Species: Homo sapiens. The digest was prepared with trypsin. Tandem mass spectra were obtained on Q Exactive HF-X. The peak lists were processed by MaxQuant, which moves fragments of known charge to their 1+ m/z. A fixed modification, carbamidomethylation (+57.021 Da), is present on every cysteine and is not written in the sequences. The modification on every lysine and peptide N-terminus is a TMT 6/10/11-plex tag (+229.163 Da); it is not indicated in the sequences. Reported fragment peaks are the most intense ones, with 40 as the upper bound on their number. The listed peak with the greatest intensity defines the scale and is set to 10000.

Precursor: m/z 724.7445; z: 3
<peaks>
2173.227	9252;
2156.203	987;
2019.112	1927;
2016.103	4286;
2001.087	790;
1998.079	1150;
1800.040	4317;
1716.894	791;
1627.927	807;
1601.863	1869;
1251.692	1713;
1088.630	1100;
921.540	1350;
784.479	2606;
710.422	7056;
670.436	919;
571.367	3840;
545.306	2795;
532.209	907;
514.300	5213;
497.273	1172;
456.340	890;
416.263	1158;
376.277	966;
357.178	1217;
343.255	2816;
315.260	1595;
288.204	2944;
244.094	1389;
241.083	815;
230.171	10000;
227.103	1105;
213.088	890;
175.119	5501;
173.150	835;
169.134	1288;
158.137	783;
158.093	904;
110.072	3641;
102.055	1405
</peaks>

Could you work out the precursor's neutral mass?
Neutral mass: 2171.212 Da; formula: (m/z − 1.00728) × 3.

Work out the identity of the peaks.
mz,ion
175.119,y1 +R
416.263,y4 +VAA
545.306,y5 +E
1088.630,y8 +AKD
1251.692,y9 +Y
1601.863,y12 +VNH
1716.894,y13 +D
343.255,b1 +L
456.340,b2 +I
571.367,b3 +D
670.436,b4 +V
784.479,b5 +N
921.540,b6 +H
1627.927,b10
158.093,y1-NH3
315.260,a1
102.055,imm E
110.072,imm H
230.171,whole tag

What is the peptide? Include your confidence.
  LIDVNHYAKDEVAAR | firm